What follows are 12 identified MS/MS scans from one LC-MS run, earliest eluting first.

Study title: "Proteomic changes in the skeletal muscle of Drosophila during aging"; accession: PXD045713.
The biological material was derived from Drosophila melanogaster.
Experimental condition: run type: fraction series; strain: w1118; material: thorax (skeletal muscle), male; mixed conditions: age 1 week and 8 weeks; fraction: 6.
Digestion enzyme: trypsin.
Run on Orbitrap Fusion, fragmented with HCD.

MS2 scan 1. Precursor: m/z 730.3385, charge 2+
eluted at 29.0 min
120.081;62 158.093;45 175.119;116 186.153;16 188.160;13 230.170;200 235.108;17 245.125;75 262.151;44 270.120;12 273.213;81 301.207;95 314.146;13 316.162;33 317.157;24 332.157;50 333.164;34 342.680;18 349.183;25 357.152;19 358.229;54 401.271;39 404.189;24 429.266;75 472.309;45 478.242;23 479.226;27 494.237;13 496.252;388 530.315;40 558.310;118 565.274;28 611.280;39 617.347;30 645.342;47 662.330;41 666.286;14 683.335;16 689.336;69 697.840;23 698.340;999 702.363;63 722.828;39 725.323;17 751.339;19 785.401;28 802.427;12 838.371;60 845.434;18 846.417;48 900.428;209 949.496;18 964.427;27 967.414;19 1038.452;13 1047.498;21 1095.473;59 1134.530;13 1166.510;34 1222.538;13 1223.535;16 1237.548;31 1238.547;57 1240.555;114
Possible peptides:
- (tmt)-AGAESGM(ox)DFSSR (0.99)
Explained intensity: 78%; Order not shown by the fragments: none
Marked peaks:
ion	m/z
imm F	120.081
y1-NH3+	158.093
y1+	175.119
cleaved tag	230.170
y2-NH3+	245.125
y2+	262.151
a1+	273.213
b1+	301.207
y3-NH3+	332.157
y3+	349.183
b2+	358.229
a3+	401.271
b3+	429.266
y4-H2O+	478.242
y4-NH3+	479.226
y4+	496.252
a4+	530.315
b4+	558.310
y5+	611.280
a5+	617.347
b5+	645.342
prec-CH4SO++	698.340
b6+	702.363
y7-CH4SO+	751.339
b7-CH4SO+	785.401
y8-CH4SO+	838.371
b8-CH4SO+	900.428
b8+	964.427
y9-CH4SO+	967.414
y10-CH4SO+	1038.452
b9-CH4SO+	1047.498
y11-CH4SO+	1095.473
b10-CH4SO+	1134.530

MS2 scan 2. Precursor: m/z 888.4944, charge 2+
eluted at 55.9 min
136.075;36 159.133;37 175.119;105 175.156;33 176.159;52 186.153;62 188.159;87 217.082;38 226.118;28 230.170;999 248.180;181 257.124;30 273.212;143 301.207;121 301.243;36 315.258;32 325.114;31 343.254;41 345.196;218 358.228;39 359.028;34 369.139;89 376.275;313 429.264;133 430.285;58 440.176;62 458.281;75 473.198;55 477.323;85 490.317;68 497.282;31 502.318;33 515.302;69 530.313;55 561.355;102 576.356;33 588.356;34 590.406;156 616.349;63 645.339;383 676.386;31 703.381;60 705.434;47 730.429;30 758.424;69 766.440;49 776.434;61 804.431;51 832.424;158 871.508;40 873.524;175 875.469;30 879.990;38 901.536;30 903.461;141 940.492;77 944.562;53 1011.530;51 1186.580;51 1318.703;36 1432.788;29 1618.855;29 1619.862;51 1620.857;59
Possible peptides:
- (tmt)-DLGTSEAPADLTK(tmt) (0.99)
Explained intensity: 50%; Order not shown by the fragments: P8-A9
Marked peaks:
ion	m/z
cleaved tag	230.170
b1+	345.196
y1+	376.275
a2+	430.285
b2+	458.281
y2+	477.323
b3+	515.302
a4+	588.356
y3+	590.406
b4+	616.349
b5+	703.381
y4+	705.434
a6+	804.431
b6+	832.424
y6+	873.524
a7+	875.469
b7+	903.461
y7+	944.562
b10+	1186.580
y11+	1318.703

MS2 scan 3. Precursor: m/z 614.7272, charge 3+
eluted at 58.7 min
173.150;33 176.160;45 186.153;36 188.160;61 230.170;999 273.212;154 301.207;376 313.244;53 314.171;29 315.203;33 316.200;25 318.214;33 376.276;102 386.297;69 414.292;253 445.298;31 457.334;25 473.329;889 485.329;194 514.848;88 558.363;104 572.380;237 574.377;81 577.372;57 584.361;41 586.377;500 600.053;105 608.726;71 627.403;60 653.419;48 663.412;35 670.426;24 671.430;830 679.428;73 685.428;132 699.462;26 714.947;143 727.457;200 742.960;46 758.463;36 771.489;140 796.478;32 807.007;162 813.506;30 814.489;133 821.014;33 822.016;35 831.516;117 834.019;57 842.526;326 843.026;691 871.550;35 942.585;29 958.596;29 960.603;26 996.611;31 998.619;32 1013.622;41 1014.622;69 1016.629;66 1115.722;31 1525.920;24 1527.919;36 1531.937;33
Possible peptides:
- (tmt)-ALAELSK(tmt)PTPK(tmt) (0.99)
Explained intensity: 68%; Order not shown by the fragments: E4-L5
Marked peaks:
ion	m/z
cleaved tag	230.170
a1+	273.212
b1+	301.207
int. LAE	314.171
y1+	376.276
a2+	386.297
b2+	414.292
int. SK(tmt)	445.298
a3+	457.334
y2+	473.329
b3+	485.329
y5++	514.848
y6++	558.363
y3+	574.377
b7-H2O++	577.372
b7++	586.377
prec-H2O+++	608.726
y4-H2O+	653.419
y8-H2O++	670.426
y4+	671.430
y8++	679.428
b9++	685.428
a5+	699.462
y9++	714.947
b5+	727.457
y10++	771.489
b6-H2O+	796.478
b6+	814.489
y6+	1115.722

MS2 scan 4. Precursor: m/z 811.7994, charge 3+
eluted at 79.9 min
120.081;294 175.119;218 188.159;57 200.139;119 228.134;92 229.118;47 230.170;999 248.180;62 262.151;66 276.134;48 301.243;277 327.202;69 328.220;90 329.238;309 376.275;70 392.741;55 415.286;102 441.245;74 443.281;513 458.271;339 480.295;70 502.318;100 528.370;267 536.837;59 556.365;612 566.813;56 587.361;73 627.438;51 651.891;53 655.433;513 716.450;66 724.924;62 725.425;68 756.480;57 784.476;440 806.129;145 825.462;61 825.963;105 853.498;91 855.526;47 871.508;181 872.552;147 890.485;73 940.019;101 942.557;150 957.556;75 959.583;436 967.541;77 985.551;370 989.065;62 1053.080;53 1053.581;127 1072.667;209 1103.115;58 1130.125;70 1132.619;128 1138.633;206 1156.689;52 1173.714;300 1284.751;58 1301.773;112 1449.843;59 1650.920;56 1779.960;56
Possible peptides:
- (tmt)-VNIVESNFQTISGK(tmt)PVSR (0.99)
Explained intensity: 88%; Order not shown by the fragments: G13-K14, P15-V16
Marked peaks:
ion	m/z
imm F	120.081
y1+	175.119
int. NI-CO	200.139
int. NI	228.134
int. VE	229.118
cleaved tag	230.170
y2+	262.151
int. FQ	276.134
a1+	301.243
int. NIV	327.202
b1+	329.238
a2+	415.286
y4-NH3+	441.245
b2+	443.281
y4+	458.271
y7++	480.295
int. SGK(tmt)	502.318
a3+	528.370
y8++	536.837
b3+	556.365
y9++	587.361
a4+	627.438
b4+	655.433
y11++	724.924
y11++ isotope	725.425
a5+	756.480
b5+	784.476
prec-NH3+++	806.129
y13++	825.462
y13++ isotope	825.963
b6-H2O+	853.498
y6-NH3+	855.526
b6+	871.508
y6+	872.552
y7-NH3+	942.557
a7+	957.556
y7+	959.583
b7-H2O+	967.541
b7+	985.551
y17++	1053.080
y17++ isotope	1053.581
y8+	1072.667
b8+	1132.619
y9-NH3+	1156.689
y9+	1173.714
y10-NH3+	1284.751
y10+	1301.773

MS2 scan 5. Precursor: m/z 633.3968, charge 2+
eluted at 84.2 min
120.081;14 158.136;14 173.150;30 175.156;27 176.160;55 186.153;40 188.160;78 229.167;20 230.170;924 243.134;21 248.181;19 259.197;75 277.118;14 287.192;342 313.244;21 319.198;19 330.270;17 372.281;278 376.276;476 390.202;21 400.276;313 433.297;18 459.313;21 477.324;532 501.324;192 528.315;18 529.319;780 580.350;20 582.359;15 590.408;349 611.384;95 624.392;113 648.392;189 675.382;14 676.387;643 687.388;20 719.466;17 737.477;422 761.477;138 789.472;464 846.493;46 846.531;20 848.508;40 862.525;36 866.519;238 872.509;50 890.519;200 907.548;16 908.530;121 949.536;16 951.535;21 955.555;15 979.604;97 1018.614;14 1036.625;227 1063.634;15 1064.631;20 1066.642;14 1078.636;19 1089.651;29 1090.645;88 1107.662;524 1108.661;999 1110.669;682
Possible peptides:
- (tmt)-GLEFLTK(tmt) (0.99)
Explained intensity: 67%; Order not shown by the fragments: none
Marked peaks:
ion	m/z
imm F	120.081
cleaved tag	230.170
int. LE	243.134
a1+	259.197
int. EF	277.118
b1+	287.192
a2+	372.281
y1+	376.276
int. LEF	390.202
b2+	400.276
y2-H2O+	459.313
y2+	477.324
a3+	501.324
b3+	529.319
y3+	590.408
prec-H2O++	624.392
a4+	648.392
b4+	676.387
y4-H2O+	719.466
y4+	737.477
a5+	761.477
b5+	789.472
y5-H2O+	848.508
a6+	862.525
y5+	866.519
b6-H2O+	872.509
b6+	890.519
y6+	979.604

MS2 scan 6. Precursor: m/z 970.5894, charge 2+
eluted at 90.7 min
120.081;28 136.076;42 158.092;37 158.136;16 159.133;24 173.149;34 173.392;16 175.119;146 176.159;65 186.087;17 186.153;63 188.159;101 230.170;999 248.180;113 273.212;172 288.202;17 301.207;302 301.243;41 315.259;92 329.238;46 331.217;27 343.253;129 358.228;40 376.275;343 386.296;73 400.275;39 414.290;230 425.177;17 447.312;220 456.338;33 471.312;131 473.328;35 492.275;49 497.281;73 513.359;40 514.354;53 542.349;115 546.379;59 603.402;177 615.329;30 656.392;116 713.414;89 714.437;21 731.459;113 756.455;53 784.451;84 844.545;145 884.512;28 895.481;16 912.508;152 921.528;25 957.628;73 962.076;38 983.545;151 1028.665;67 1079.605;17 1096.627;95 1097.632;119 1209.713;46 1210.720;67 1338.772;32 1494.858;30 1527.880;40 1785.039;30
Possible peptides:
- (tmt)-AIGANGAQAILQGVAK(tmt) (0.99)
Explained intensity: 74%; Order not shown by the fragments: none
Marked peaks:
ion	m/z
int. AN-CO	158.092
int. AN	186.087
cleaved tag	230.170
a1+	273.212
b1+	301.207
y1+	376.275
a2+	386.296
b2+	414.290
y2+	447.312
b3+	471.312
a4+	514.354
b4+	542.349
y3+	546.379
y4+	603.402
b5+	656.392
b6+	713.414
y5-NH3+	714.437
y5+	731.459
a7+	756.455
b7+	784.451
y6+	844.545
a8+	884.512
b8-NH3+	895.481
b8+	912.508
y7+	957.628
prec-NH3++	962.076
b9+	983.545
y8+	1028.665
b10-NH3+	1079.605
b10+	1096.627
b10+ isotope	1097.632
b11+	1209.713
b11+ isotope	1210.720

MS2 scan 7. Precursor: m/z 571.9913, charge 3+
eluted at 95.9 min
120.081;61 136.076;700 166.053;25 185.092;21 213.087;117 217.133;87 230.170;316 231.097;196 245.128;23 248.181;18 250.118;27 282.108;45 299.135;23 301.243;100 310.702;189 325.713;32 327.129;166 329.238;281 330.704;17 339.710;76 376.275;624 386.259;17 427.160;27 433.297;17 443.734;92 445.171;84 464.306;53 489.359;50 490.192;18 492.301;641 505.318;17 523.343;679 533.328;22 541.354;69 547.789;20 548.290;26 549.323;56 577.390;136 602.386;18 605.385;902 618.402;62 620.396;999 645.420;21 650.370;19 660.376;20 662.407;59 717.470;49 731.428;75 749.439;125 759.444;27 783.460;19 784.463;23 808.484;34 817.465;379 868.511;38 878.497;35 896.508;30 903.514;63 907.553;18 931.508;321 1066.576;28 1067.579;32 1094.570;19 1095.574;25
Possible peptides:
- (tmt)-VYLPDNYPFK(tmt) (0.99)
Explained intensity: 82%; Order not shown by the fragments: P4-D5
Marked peaks:
ion	m/z
imm F	120.081
imm Y	136.076
int. PD-CO	185.092
int. PD	213.087
int. PF-CO	217.133
cleaved tag	230.170
int. PF	245.128
a1+	301.243
y3++	310.702
int. PDN	327.129
b1+	329.238
y1+	376.275
a2+	464.306
int. PDNY	490.192
b2+	492.301
y2+	523.343
a3+	577.390
y3-H2O+	602.386
b3+	605.385
y3+	620.396
y4+	783.460
b5+	817.465
a6+	903.514
b6+	931.508
a7+	1066.576
a7+ isotope	1067.579
b7+	1094.570
b7+ isotope	1095.574

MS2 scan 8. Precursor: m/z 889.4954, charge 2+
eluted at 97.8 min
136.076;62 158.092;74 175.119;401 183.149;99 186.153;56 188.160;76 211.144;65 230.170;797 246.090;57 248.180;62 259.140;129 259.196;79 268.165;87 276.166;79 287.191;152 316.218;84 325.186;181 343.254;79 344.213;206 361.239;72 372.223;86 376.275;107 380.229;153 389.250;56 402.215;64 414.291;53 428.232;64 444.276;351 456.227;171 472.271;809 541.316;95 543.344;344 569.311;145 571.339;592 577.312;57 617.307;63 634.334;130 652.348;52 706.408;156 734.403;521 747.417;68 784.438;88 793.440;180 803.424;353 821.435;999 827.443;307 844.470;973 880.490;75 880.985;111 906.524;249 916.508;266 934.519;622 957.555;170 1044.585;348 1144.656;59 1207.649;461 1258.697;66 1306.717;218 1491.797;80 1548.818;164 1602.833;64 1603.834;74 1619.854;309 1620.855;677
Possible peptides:
- (tmt)-GGQVYSIPLGGMLTR (0.99)
Explained intensity: 83%; Order not shown by the fragments: none
Marked peaks:
ion	m/z
imm Y	136.076
y1-NH3+	158.092
y1+	175.119
int. IP-CO	183.149
int. IP	211.144
cleaved tag	230.170
int. GGM	246.090
y2-NH3+	259.140
a1+	259.196
int. PLG	268.165
y2+	276.166
b1+	287.191
a2+	316.218
int. PLGG	325.186
b2+	344.213
y3-NH3+	372.223
y3+	389.250
a3+	444.276
int. PLGGM	456.227
b3+	472.271
a4+	543.344
int. PLGGML	569.311
b4+	571.339
y5+	577.312
y6-NH3+	617.307
y6+	634.334
a5+	706.408
b5+	734.403
y7+	747.417
a6+	793.440
b6-H2O+	803.424
b6+	821.435
y8-NH3+	827.443
y8+	844.470
prec-H2O++	880.490
prec-NH3++	880.985
a7+	906.524
b7-H2O+	916.508
b7+	934.519
y9+	957.555
y10+	1044.585
b9+	1144.656
y11+	1207.649
b11+	1258.697
y12+	1306.717
y14+	1491.797

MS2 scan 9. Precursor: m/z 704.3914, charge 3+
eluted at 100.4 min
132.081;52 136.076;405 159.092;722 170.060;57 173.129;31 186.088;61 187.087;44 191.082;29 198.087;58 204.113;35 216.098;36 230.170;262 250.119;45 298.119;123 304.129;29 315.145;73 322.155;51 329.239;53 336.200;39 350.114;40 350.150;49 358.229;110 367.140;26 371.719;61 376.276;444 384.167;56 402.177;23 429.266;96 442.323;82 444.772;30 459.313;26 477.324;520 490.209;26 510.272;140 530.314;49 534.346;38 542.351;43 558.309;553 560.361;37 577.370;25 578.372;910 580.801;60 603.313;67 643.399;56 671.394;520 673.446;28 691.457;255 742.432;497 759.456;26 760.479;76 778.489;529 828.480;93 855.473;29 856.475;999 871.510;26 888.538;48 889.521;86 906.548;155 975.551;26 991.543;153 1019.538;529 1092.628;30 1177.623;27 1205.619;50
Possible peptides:
- (tmt)-QAEIANYWQSLTTK(tmt) (0.99)
Explained intensity: 87%; Order not shown by the fragments: none
Marked peaks:
ion	m/z
imm Y	136.076
imm W	159.092
int. AN	186.088
int. QS-H2O	198.087
int. QS	216.098
cleaved tag	230.170
int. WQ	315.145
int. YW-CO	322.155
int. YW	350.150
b1+	358.229
y1+	376.276
int. WQS-H2O	384.167
int. WQS	402.177
b2+	429.266
y6-H2O++	444.772
y2-H2O+	459.313
y2+	477.324
a3+	530.314
b3+	558.309
y3-H2O+	560.361
y3+	578.372
a4+	643.399
b4+	671.394
y4-H2O+	673.446
y4+	691.457
b5+	742.432
y5-H2O+	760.479
y5+	778.489
a6+	828.480
b6+	856.475
y6-H2O+	888.538
y6-NH3+	889.521
y6+	906.548
a7+	991.543
b7+	1019.538
y7+	1092.628
a8+	1177.623
b8+	1205.619

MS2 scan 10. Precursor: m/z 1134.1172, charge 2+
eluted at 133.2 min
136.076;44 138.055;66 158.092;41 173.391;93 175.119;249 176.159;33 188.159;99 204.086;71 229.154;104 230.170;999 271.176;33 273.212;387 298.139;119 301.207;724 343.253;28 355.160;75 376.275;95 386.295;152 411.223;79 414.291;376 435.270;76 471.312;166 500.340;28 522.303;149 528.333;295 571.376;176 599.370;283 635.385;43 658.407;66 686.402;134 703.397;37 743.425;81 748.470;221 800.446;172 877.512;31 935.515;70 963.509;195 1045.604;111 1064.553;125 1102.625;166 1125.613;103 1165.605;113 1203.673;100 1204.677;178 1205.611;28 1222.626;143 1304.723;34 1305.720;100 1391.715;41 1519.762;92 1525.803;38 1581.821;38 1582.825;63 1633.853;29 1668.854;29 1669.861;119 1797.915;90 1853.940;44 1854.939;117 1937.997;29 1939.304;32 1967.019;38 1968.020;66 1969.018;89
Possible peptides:
- (tmt)-ALGGASGGYTTGPAELISFLR (0.99)
Explained intensity: 81%; Order not shown by the fragments: P13-A14, F19-L20
Marked peaks:
ion	m/z
imm Y	136.076
y1-NH3+	158.092
y1+	175.119
cleaved tag	230.170
y2-NH3+	271.176
a1+	273.212
int. PAE	298.139
b1+	301.207
int. GPAE	355.160
a2+	386.295
int. PAEL	411.223
b2+	414.291
y3+	435.270
b3+	471.312
a4+	500.340
y4+	522.303
b4+	528.333
a5+	571.376
b5+	599.370
y5+	635.385
a6+	658.407
b6+	686.402
b7+	743.425
y6+	748.470
b8+	800.446
y7+	877.512
a9+	935.515
b9+	963.509
y9+	1045.604
b10+	1064.553
y10+	1102.625
b11+	1165.605
y11+	1203.673
b12+	1222.626
y12+	1304.723
b15+	1519.762
y15+	1581.821
y15+ isotope	1582.825
y16+	1668.854
y19+	1853.940
y20+	1967.019
y20+ isotope	1968.020
y20+ 2nd isotope	1969.018

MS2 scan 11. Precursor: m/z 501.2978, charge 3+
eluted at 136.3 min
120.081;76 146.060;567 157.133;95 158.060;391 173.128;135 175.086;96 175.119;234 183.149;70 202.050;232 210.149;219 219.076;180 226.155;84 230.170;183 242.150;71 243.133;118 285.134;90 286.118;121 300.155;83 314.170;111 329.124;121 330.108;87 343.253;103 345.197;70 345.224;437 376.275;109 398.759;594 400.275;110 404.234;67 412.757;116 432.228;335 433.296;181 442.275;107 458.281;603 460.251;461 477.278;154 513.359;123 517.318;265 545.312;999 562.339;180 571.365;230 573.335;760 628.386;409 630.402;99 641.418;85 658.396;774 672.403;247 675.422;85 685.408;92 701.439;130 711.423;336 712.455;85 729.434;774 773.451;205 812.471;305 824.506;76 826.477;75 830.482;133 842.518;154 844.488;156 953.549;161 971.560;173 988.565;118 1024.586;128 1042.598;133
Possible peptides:
- (tmt)-DSLLATVLDAVR (0.99)
Explained intensity: 50%; Order not shown by the fragments: A10-V11
Marked peaks:
ion	m/z
y1+	175.119
cleaved tag	230.170
int. LDA	300.155
b1+	345.197
y3+	345.224
a2+	404.234
b2+	432.228
y4+	460.251
a3+	517.318
b3+	545.312
y5+	573.335
a4+	630.402
b4+	658.396
y6+	672.403
a5+	701.439
b5-H2O+	711.423
b5+	729.434
y7+	773.451
b6-H2O+	812.471
y8-H2O+	826.477
b6+	830.482
y8+	844.488

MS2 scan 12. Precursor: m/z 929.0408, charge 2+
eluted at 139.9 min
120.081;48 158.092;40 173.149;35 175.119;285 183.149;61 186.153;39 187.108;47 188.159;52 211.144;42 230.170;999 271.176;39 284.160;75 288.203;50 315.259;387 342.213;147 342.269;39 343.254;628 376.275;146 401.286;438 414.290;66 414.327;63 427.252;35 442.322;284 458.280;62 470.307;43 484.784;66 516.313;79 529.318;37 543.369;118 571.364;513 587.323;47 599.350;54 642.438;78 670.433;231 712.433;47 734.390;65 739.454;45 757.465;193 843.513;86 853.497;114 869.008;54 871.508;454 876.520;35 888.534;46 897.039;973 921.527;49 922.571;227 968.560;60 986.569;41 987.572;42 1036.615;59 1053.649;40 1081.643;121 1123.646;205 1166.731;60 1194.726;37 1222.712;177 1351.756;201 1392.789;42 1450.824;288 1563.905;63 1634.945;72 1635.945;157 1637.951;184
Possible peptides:
- (tmt)-IVEVSNPIIM(ox)DLLR (0.99)
Explained intensity: 83%; Order not shown by the fragments: none
Marked peaks:
ion	m/z
y1-NH3+	158.092
y1+	175.119
int. PI-CO	183.149
int. VS	187.108
int. PI	211.144
cleaved tag	230.170
y2-NH3+	271.176
y2+	288.203
a1+	315.259
b1+	343.254
y3+	401.286
a2+	414.327
b2+	442.322
y8-H2O++	484.784
y4+	516.313
a3+	543.369
b3+	571.364
y5-CH4SO+	599.350
a4+	642.438
b4+	670.433
y6-CH4SO+	712.433
b5-H2O+	739.454
b5+	757.465
a6+	843.513
b6-H2O+	853.497
b6+	871.508
prec-CH4SO++	897.039
y8-CH4SO+	922.571
b7+	968.560
y8+	986.569
y8+ isotope	987.572
y9-CH4SO+	1036.615
a8+	1053.649
b8+	1081.643
y10-CH4SO+	1123.646
a9+	1166.731
b9+	1194.726
y11-CH4SO+	1222.712
y12-CH4SO+	1351.756
b11-CH4SO+	1392.789
y13-CH4SO+	1450.824